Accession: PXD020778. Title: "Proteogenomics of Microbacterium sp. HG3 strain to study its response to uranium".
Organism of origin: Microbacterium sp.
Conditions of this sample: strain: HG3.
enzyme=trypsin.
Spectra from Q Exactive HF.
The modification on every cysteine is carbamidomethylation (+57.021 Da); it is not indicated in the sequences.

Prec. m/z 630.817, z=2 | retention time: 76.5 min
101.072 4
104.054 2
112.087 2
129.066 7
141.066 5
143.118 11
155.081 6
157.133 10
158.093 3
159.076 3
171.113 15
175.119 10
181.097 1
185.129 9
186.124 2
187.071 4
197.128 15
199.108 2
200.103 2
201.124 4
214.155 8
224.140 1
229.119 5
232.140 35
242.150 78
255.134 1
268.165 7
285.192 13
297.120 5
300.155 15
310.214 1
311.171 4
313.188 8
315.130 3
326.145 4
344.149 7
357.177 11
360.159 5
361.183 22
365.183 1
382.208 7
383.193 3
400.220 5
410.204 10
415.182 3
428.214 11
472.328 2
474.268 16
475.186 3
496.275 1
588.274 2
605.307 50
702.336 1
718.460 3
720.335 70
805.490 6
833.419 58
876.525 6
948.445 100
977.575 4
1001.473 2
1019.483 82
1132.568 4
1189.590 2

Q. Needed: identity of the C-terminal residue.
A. Arginine (R)

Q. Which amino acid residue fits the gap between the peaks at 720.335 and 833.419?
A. The two peaks differ by 113.084; this matches leucine or isoleucine (L/I), residue mass 113.084.

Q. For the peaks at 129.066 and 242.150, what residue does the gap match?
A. Taking the difference yields 113.084, in agreement with leucine or isoleucine (L/I), residue mass 113.084.

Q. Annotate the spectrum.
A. 175.119 [y1 +R] | 232.140 [y2 +G] | 361.183 [y3 +E] | 474.268 [y4 +I] | 605.307 [y5 +M] | 720.335 [y6 +D] | 833.419 [y7 +L] | 948.445 [y8 +D] | 1019.483 [y9 +A] | 1132.568 [y10 +L] | 1189.590 [y11 +G] | 129.066 [b2 +AG] | 242.150 [b3 +L] | 313.188 [b4 +A] | 428.214 [b5 +D] | 158.093 [y1-NH3] | 1001.473 [y9-H2O] | 224.140 [b3-H2O] | 410.204 [b5-H2O] | 101.072 [a2] | 214.155 [a3] | 285.192 [a4] | 400.220 [a5] | 143.118 [internal-GL-CO] | 157.133 [internal-LA-CO] | 171.113 [internal-GL] | 185.129 [internal-LA] | 201.124 [internal-DL-CO] | 229.119 [internal-DL] | 300.155 [internal-LAD] | 357.177 [internal-GLAD] | 360.159 [internal-LDM] | 415.182 [internal-ADLD] | 475.186 [internal-DLDM] | 104.054 [Imm-M] | 112.087 [Imm-R-NH3]

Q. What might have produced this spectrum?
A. AGLADLDMIEGR - 99%
Likely also present: ADPTASFVLIAR/2 at m/z 630.85, with 187.071 [b2] | 472.328 [y4] | 718.460 [y6] | 805.490 [y7] | 876.525 [y8] | 977.575 [y9]